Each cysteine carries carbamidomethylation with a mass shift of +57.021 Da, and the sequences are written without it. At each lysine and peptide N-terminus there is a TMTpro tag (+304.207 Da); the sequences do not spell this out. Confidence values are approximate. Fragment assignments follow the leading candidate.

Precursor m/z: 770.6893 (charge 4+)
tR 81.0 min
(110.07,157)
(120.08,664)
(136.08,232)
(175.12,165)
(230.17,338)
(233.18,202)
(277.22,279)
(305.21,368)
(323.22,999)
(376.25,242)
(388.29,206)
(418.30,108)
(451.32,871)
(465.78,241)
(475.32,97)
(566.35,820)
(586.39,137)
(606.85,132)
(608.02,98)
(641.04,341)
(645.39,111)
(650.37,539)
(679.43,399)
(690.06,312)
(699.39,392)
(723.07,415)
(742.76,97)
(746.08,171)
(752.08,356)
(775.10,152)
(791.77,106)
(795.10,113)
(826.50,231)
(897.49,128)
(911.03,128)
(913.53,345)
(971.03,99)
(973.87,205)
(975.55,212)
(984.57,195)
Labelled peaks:
| m/z | ion |
|---|---|
| 451.32 | y1 |
| 566.35 | y2 |
| 679.43 | y3 |
| 826.50 | y4 |
| 913.53 | y5 |
| 984.57 | y6 |
| 911.03 | b10(2+) |
| 650.37 | b11(3+) |
| 699.39 | b12(3+) |
| 723.07 | b13(3+) |
| 752.08 | b14(3+) |
| 120.08 | immonium F |
| 305.21 | cleaved tag |
Possible sequences:
1. EREQIKSLNNQFASFIDK	fairly high, 90%
Monoisotopic mass: 3078.7284 Da
Source protein: Keratin, type II cytoskeletal 1 (KRT1, P04264)
Taxon: Homo sapiens
Stretches of unproven order: E1-N10

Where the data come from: Sample: Homo sapiens. The protease used was trypsin. Acquisition: HCD on Orbitrap Exploris 480.